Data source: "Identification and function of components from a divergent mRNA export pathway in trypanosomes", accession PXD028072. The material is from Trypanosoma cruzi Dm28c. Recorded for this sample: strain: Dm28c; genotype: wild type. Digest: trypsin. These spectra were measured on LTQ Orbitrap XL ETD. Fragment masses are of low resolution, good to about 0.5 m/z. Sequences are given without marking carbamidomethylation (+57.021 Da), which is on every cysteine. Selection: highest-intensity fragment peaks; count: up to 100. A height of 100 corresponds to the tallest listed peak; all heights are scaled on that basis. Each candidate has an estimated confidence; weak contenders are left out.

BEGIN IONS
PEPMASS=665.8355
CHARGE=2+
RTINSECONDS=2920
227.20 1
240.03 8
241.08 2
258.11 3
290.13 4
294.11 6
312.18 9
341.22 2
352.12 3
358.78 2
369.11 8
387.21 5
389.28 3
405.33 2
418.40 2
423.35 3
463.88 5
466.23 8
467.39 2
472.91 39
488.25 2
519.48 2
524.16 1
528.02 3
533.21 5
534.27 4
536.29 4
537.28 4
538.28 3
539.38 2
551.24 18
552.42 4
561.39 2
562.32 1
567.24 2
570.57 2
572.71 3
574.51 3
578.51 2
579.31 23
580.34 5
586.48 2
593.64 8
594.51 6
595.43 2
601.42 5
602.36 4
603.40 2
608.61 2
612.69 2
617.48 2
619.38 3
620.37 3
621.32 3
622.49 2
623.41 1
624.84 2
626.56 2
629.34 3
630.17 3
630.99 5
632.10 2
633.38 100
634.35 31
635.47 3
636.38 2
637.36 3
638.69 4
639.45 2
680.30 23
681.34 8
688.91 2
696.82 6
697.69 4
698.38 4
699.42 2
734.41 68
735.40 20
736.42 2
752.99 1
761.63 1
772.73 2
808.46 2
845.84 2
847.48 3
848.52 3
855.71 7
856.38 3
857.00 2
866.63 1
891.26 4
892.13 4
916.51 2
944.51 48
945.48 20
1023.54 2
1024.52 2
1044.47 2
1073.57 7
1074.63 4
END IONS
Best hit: EQEPITPFVDR [99%]
Cleavages seen: 8 of 10; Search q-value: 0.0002; Organism: Trypanosoma cruzi; Precursor neutral mass: 1329.656 Da; Residues whose order the peaks leave open: E1-Q2, D10-R11
Peak assignments:
240.03	b2-H2O
258.11	b2
290.13	y2
369.11	b3-H2O
387.21	b3
389.28	y3
466.23	b4-H2O
467.39	b4-H2O iso1
472.91	y8++
536.29	y4
579.31	b5-H2O
633.38	y5
634.35	y5 iso1
680.30	b6-H2O
698.38	b6
699.42	b6 iso1
734.41	y6
735.40	y6 iso1
847.48	y7
944.51	y8
945.48	y8 iso1
1024.52	b9-NH3
1073.57	y9
1074.63	y9 iso1